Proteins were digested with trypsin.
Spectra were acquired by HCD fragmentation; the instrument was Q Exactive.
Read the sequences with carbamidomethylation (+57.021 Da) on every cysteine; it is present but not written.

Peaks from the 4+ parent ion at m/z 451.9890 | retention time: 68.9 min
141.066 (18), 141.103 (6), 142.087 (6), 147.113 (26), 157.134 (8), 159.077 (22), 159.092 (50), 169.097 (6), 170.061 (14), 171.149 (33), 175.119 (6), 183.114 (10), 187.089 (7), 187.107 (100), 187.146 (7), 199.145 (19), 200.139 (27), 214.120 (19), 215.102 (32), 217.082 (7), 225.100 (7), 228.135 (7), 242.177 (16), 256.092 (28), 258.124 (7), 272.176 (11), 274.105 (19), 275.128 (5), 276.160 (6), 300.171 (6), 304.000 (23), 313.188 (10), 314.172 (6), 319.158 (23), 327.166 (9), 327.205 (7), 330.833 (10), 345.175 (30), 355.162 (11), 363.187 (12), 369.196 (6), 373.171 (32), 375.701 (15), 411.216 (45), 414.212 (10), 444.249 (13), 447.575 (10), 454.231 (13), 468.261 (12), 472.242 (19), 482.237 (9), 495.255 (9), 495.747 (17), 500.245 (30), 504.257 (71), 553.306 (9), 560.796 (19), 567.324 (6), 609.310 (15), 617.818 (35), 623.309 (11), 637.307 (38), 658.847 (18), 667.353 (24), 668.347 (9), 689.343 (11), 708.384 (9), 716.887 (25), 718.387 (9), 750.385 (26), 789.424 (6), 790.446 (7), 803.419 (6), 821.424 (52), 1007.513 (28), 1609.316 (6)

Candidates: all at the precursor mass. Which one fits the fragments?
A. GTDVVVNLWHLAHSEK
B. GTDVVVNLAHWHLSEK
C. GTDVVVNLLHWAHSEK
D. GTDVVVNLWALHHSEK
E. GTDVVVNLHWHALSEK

D, i.e. GTDVVVNLWALHHSEK.

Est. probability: 99%
Peaks accounted for:
147.113 → y1
276.160 → y2
363.187 → y3
500.245 → y4
637.307 → y5
319.158 → y5(2+)
750.385 → y6
375.701 → y6(2+)
821.424 → y7
411.216 → y7(2+)
1007.513 → y8
504.257 → y8(2+)
560.796 → y9(2+)
617.818 → y10(2+)
667.353 → y11(2+)
716.887 → y12(2+)
159.077 → b2
274.105 → b3
373.171 → b4
472.242 → b5
345.175 → y3-18
482.237 → y4-18
803.419 → y7-18
495.255 → y8-18(2+)
495.747 → y8-17(2+)
609.310 → y10-17(2+)
658.847 → y11-17(2+)
708.384 → y12-17(2+)
141.066 → b2-18
256.092 → b3-18
355.162 → b4-18
454.231 → b5-18
553.306 → b6-18
444.249 → a5
171.149 → int. VV-28
187.107 → int. DV-28
199.145 → int. VV
200.139 → int. NL-28
214.120 → int. VN
215.102 → int. DV
217.082 → int. TD
225.100 → int. HS
228.135 → int. NL
258.124 → int. WA
272.176 → int. LW-28
275.128 → int. HH
300.171 → int. LW
313.188 → int. VVN
314.172 → int. DVV
327.205 → int. VNL
414.212 → int. NLW
159.092 → Imm-W